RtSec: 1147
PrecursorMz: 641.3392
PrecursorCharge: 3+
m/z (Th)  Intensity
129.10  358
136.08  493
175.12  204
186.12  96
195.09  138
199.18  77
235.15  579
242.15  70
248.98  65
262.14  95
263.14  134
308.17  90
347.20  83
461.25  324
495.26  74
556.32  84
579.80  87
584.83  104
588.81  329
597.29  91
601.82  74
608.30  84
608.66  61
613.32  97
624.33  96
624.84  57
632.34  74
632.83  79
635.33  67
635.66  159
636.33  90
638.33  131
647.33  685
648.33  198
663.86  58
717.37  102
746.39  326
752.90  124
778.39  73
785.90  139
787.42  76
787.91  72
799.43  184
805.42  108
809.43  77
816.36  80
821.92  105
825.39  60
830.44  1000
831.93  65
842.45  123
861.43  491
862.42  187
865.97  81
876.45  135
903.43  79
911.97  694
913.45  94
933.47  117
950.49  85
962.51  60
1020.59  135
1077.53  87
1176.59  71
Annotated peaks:
- y1, 175.12
- y3, 347.20
- y4, 461.25
- y5, 647.33
- y6, 746.39
- y7, 861.43
- y8^2, 495.26
- y15^2, 830.44
- y16^2, 911.97
- b2, 263.14
- b7, 805.42
- b8, 876.45
- b9, 933.47
- b11, 1176.59
- b11^2, 588.81
- b12^2, 638.33
- y14-NH3^2, 778.39
- y15-NH3^2, 821.92
- y16-NH3^2, 903.43
- b7-H2O, 787.42
- b11-H2O^2, 579.80
- a2, 235.15
- p-H2O^3, 635.33
- p-NH3^3, 635.66
- int(GK), 186.12
- Imm-Y, 136.08
Match: VYSGRLEAGKDVWNATR
Assignment confidence: very strong, 99%
Close rivals: none in contention
Modified residues: none
Formula: C84H132N26O26
Mass error: +7.9 ppm
Share of listed intensity explained: 63%
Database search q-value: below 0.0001
Protein match: Elongation factor G (fusA, A0A4P6HLY1)
Order not fixed by the main ion series: S3-E7, A15-T16

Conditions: Recorded for this sample: material: cells; genotype: wild type; treatment: electron donor: ethanol; dose: 20 mM; medium: sulfate basal medium with cobalt and vitamin B12; time: mid-exponential phase. Protease: trypsin. Mass spectrometer Orbitrap Exploris 480, fragmentation HCD.